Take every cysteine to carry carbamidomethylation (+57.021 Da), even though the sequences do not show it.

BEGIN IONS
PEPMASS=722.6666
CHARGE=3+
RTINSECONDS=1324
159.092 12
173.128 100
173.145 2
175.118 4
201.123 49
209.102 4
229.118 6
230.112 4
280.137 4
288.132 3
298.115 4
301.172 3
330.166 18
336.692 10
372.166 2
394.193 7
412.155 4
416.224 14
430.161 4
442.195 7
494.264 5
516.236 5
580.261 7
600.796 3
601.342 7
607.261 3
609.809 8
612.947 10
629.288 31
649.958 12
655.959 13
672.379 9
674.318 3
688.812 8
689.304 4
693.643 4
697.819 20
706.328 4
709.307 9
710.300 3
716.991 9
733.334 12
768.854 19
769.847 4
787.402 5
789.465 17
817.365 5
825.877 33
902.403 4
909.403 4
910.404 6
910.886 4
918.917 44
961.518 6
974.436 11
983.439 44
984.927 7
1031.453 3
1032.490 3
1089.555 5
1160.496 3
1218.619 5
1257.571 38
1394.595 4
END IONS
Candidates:
  SLEWNAAHPEEDDAGKGSPR (0.99)
Modifications: none | Chemical formula: C91H136N28O34 | Theoretical neutral mass: 2164.9774 Da | Mass error: +0.3 ppm | Cleavages seen: 12 of 19 | Protein match: Uncharacterized protein (PSYICH_LOCUS5428, A0A9P0GC42) | Residues: 125-144
Labelled peaks: 173.128 -> a2; 201.123 -> b2; 918.917 -> y17++; 983.439 -> y18++; 1257.571 -> y12; 825.877 -> y16++; 629.288 -> y12++; 697.819 -> y13++; 768.854 -> y15++; 330.166 -> b3; 416.224 -> y4; 655.959 -> y18+++; 159.092 -> imm W; 733.334 -> y14++; 974.436 -> y18-H2O++; 612.947 -> y17+++; 336.692 -> y7++; 672.379 -> y7; 716.991 -> prec-NH3+++; 688.812 -> y13-H2O++; 601.342 -> y6; 910.404 -> y17-NH3++; 817.365 -> y16-NH3++; 787.402 -> y8; 209.102 -> int. AH; 689.304 -> y13-NH3++; 175.118 -> y1; 280.137 -> int. AAH; 1031.453 -> y19-NH3++; 301.172 -> y6++; 372.166 -> int. WNA

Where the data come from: Sample: Psylliodes chrysocephalus. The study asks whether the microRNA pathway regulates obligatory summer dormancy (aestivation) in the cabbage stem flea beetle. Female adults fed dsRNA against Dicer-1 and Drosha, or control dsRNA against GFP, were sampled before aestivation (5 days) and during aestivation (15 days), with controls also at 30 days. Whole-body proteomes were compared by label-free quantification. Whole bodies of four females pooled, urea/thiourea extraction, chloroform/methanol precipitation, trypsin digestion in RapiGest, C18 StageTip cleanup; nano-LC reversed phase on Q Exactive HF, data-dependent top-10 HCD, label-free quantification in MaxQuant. Protease used: trypsin. Fragmentation mode: HCD.